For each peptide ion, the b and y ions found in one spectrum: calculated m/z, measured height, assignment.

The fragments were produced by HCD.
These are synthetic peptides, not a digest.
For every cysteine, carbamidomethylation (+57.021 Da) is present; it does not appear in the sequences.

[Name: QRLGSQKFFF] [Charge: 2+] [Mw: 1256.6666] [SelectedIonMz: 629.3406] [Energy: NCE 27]
Mass;Int.;Annotation
166.086;289;y1+
285.167;76;b2+
313.155;612;y2+
398.251;39;b3+
399.733;132;b7++
460.223;53;y3+
473.267;1000;b8++
542.305;54;b5+
546.801;944;b9++
588.318;79;y4+
670.363;365;b6+
798.458;596;b7+
945.526;370;b8+
973.514;40;y8+
//

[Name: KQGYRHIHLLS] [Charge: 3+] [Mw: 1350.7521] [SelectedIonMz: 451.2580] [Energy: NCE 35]
Mass;Int.;Annotation
106.050;389;y1+
110.071;385;immonium H
219.134;111;y2+
257.161;15;b2+
385.706;27;b6++
442.248;92;b7++
469.277;11;y4+
510.778;1000;b8++
548.307;30;y9++
567.320;291;b9++
612.336;26;y10++
770.406;26;b6+
883.490;51;b7+
1020.549;9;b8+
//

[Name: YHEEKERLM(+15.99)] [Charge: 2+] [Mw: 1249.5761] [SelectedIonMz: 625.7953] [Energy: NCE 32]
Mass;Int.;Annotation
301.130;984;b2+
430.172;265;b3+
486.730;89;b7++
544.264;863;y8++
559.215;99;b4+
564.281;140;y4+
821.419;416;y6+
950.461;1000;y7+
//

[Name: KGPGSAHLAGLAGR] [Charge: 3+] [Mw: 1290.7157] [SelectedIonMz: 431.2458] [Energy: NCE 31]
Mass;Int.;Annotation
175.119;52;y1+
186.124;24;b2+
232.140;33;y2+
303.178;100;y3+
318.167;409;b7++
329.206;5;y7++
374.709;78;b8++
397.735;109;y8++
410.227;46;b9++
416.262;54;y4+
427.230;8;b5+
433.254;21;y9++
438.738;52;b10++
473.283;586;y5+
476.770;30;y10++
495.280;10;b11++
498.267;191;b6+
505.281;89;y11++
544.320;1000;y6+
553.807;229;y12++
582.318;398;y13++
635.326;421;b7+
657.404;384;y7+
794.463;125;y8+
865.500;45;y9+
876.469;5;b10+
952.532;22;y10+
1009.554;39;y11+
//

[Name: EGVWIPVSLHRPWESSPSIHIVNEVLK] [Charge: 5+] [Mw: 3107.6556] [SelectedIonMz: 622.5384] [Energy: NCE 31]
Mass;Int.;Annotation
147.113;416;y1+
187.071;311;b2+
260.197;271;y2+
359.265;70;y3+
472.219;100;b4+
476.285;417;y8++
532.827;26;y9++
585.303;155;b5+
602.351;111;y5+
612.328;27;y16+++
624.869;245;y11++
664.362;188;y17+++
668.385;37;y12++
682.346;58;b18+++
682.356;58;b6+
701.419;418;y6+
710.048;300;y18+++
711.901;40;y13++
747.743;109;y19+++
776.753;1000;y20+++
779.420;61;b13++
809.776;285;y21+++
814.503;337;y7+
842.127;741;y22+++
951.562;142;y8+
1164.627;68;y20++
1248.731;38;y11+
//

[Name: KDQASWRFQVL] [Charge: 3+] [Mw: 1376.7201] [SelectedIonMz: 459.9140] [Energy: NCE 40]
Mass;Int.;Annotation
132.102;1000;y1+
186.598;12;b3++
231.170;126;y2+
244.129;250;b2+
265.632;12;b5++
372.188;226;b3+
436.722;415;b7++
443.225;154;b4+
510.257;219;b8++
530.257;62;b5+
574.286;209;b9++
662.398;25;y5+
716.336;57;b6+
848.478;55;y6+
872.437;47;b7+
1147.564;46;b9+
//

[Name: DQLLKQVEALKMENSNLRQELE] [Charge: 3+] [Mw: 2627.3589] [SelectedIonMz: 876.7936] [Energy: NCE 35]
Mass;Int.;Annotation
148.060;78;y1+
244.093;1000;b2+
261.145;56;y2+
357.177;596;b3+
363.711;7;b6++
390.187;6;y3+
413.245;25;b7++
470.261;96;b4+
477.766;13;b8++
513.285;22;b9++
518.246;9;y4+
598.356;37;b5+
674.347;84;y5+
699.395;36;b12++
726.414;86;b6+
745.867;89;y12++
763.916;22;b13++
787.431;45;y6+
802.409;24;y13++
820.937;10;b14++
825.483;41;b7+
837.928;23;y14++
901.474;65;y7+
902.449;46;y15++
921.475;8;b16++
951.983;48;y16++
954.525;37;b8+
988.506;110;y8+
1016.012;55;y17++
1025.563;60;b9+
1080.060;86;y18++
1102.549;174;y9+
1136.602;56;y19++
1138.647;56;b10+
1184.618;18;b20++
1193.144;22;y20++
1231.591;149;y10+
1362.632;152;y11+
1490.727;33;y12+
//

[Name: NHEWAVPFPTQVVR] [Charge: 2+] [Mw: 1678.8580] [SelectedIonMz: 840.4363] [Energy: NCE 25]
Mass;Int.;Annotation
175.119;20;y1+
252.109;211;b2+
274.187;5;y2+
373.256;3;y3+
381.152;210;b3+
567.231;117;b4+
602.362;3;y5+
638.268;238;b5+
699.415;62;y6+
737.337;575;b6+
783.415;48;y13++
834.389;11;b7+
846.483;22;y7+
943.536;1000;y8+
981.458;27;b8+
1042.604;165;y9+
1113.641;156;y10+
1299.721;171;y11+
1428.763;92;y12+
1505.754;3;b13+
//

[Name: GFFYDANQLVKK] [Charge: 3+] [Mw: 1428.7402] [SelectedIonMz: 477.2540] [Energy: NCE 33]
Mass;Int.;Annotation
147.113;275;y1+
205.097;401;b2+
275.208;448;y2+
352.166;56;b3+
365.235;54;y6++
374.276;234;y3+
400.753;240;y7++
458.267;450;y8++
487.360;176;y4+
539.798;774;y9++
613.332;538;y10++
615.419;98;y5+
642.325;30;b11++
729.462;268;y6+
800.499;439;y7+
915.526;1000;y8+
1078.589;187;y9+
//

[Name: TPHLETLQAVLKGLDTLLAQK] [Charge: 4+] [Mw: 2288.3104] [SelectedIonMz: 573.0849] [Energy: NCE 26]
Mass;Int.;Annotation
147.113;61;y1+
230.150;47;y4++
275.171;47;y2+
286.692;17;y5++
340.174;25;b6++
346.208;178;y3+
396.716;90;b7++
459.293;309;y4+
460.745;155;b8++
496.264;24;b9++
499.971;53;y14+++
543.830;109;y10++
572.377;529;y5+
578.293;50;b5+
600.372;260;y11++
649.906;275;y12++
673.424;72;y6+
679.341;322;b6+
685.424;1000;y13++
694.898;20;b13++
749.454;595;y14++
751.440;25;b14++
788.451;70;y7+
792.425;145;b7+
808.954;109;b15++
859.478;101;b16++
901.535;22;y8+
920.484;59;b8+
958.557;129;y9+
991.521;63;b9+
1086.652;18;y10+
1090.589;24;b10+
1203.673;25;b11+
//

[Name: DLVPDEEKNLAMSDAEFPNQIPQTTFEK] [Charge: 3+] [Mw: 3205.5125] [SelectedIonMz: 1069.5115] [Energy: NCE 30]
Mass;Int.;Annotation
147.113;34;y1+
229.118;378;b2+
276.155;35;y2+
328.187;70;b3+
377.193;7;y6++
423.224;68;y3+
425.719;14;y7++
524.271;75;y4+
540.266;9;b5+
625.319;104;y5+
651.838;64;y11++
669.309;9;b6+
725.372;49;y12++
753.378;24;y6+
850.430;1000;y7+
926.442;11;y16++
926.447;11;b8+
963.515;108;y8+
1001.459;10;b18++
1040.490;16;b9+
1091.573;35;y9+
1153.573;30;b10+
1205.616;40;y10+
1224.611;32;b11+
1227.578;7;b22++
1302.669;238;y11+
1355.651;12;b12+
1442.683;7;b13+
1449.737;32;y12+
1757.790;12;b16+
1904.858;9;b17+
//

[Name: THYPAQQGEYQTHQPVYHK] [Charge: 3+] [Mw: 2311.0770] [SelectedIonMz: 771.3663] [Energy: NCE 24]
Mass;Int.;Annotation
147.113;17;y1+
239.114;485;b2+
284.172;45;y2+
402.177;519;b3+
447.235;16;y3+
454.741;17;y7++
505.264;13;y8++
569.294;12;y9++
643.356;78;y5+
650.825;21;y10++
698.326;11;b6+
743.857;12;y12++
807.887;13;y13++
835.371;90;b14++
883.406;23;b8+
907.434;23;y15++
908.474;24;y7+
933.432;28;b16++
955.961;1000;y16++
1009.521;23;y8+
1012.448;20;b9+
1014.964;59;b17++
1037.493;659;y17++
1083.493;26;b18++
1175.512;14;b10+
1300.643;12;y10+
1742.824;13;y14+
//

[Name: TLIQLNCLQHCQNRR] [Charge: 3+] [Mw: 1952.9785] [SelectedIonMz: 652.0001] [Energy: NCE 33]
Mass;Int.;Annotation
175.119;189;y1+
215.139;428;b2+
556.281;84;y8++
636.296;65;y9++
693.317;530;y10++
749.859;661;y11++
813.889;797;y12++
870.431;1000;y13++
//